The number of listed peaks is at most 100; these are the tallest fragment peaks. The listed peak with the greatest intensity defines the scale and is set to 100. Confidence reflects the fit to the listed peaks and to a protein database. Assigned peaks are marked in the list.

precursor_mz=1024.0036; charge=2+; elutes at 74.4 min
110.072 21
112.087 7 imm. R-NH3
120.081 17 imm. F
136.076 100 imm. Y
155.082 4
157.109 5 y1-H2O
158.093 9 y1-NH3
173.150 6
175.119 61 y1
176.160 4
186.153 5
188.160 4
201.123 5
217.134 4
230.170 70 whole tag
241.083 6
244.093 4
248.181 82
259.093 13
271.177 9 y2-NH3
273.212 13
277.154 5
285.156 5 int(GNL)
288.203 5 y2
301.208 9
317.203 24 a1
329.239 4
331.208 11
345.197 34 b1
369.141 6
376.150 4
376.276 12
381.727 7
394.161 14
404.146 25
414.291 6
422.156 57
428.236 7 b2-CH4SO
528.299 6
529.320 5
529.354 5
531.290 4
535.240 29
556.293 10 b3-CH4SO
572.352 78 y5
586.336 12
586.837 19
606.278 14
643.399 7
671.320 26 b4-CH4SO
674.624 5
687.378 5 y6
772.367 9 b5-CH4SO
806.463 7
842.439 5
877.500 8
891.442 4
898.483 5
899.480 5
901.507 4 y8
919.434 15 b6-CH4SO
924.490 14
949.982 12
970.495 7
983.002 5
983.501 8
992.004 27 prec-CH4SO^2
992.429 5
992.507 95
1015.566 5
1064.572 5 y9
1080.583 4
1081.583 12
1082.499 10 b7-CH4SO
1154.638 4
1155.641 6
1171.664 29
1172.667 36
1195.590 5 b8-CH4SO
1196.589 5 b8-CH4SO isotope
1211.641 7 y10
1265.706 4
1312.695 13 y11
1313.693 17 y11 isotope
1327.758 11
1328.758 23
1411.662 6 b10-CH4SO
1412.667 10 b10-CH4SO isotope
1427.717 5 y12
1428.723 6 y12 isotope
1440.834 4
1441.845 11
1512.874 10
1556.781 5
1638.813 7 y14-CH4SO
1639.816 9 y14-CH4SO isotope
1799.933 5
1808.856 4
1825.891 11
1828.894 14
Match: [TMT6plex]-DM[Oxidation]QDTFYLTDGNLLR
Match probability: 99%
Mods: a TMT 6/10/11-plex tag on the N-terminus and oxidation on M2
Molecular formula: C86[13C]4H140N21[15N]O30S
Theoretical neutral mass: 2045.9931 Da
Precursor mass error: -0.2 ppm
Explained intensity: 44%
Cleavages seen: 10 of 14
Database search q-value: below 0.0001
Neutral mass: 2045.993 Da

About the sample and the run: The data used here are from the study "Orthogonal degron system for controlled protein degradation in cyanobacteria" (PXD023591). This one is from Synechococcus elongatus PCC 7942 = FACHB-805. Sample details: strain: PCC 7942; method: TMT labelling, nanoLC-MS/MS Q Exactive HF-X, HCD DDA; mixed conditions: uninduced, 2 h induced, 4 h induced degron system (3 replicates each). Enzymatic digestion was performed using trypsin.